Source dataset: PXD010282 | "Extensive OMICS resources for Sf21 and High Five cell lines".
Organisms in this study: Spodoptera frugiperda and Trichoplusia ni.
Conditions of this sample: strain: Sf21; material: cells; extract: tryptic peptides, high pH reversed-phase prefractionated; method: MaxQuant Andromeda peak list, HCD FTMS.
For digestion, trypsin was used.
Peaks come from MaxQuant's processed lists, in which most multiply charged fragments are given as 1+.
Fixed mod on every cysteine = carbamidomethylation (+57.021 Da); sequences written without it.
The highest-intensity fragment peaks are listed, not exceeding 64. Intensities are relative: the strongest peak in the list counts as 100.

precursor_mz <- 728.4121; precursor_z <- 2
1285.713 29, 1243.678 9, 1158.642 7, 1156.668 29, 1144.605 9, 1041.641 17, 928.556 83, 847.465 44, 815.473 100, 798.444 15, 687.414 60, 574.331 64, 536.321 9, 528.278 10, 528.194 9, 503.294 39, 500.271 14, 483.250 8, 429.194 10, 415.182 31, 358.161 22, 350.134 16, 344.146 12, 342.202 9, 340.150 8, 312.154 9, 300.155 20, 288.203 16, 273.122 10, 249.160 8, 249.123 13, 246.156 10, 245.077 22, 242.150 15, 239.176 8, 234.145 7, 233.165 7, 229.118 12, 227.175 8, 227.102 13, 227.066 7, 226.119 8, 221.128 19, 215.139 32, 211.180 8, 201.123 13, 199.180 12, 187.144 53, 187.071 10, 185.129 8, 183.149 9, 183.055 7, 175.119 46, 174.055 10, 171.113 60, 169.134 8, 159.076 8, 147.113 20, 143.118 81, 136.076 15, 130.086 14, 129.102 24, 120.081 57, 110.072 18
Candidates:
  AVEDLLQLASQLR, probability 99%
Modifications: none
Calculated monoisotopic mass: 1454.8093 Da
Error: +0.2 ppm
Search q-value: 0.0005
Precursor neutral mass: 1454.810 Da
Interpreted peaks: 143.118 a2, 159.076 internal AS, 171.113 b2, 175.119 y1, 185.129 internal LA, 199.180 internal LL-CO, 201.123 internal VE-CO, 227.066 internal ED-H2O, 227.175 internal LL, 229.118 internal VE, 242.150 internal LQ, 245.077 internal ED, 288.203 y2, 300.155 b3, 340.150 internal EDL-H2O, 342.202 internal DLL, 344.146 internal VED, 358.161 internal EDL, 415.182 b4, 503.294 y4, 574.331 y5, 687.414 y6, 798.444 y7-NH3, 815.473 y7, 928.556 y8, 1041.641 y9, 1156.668 y10, 1285.713 y11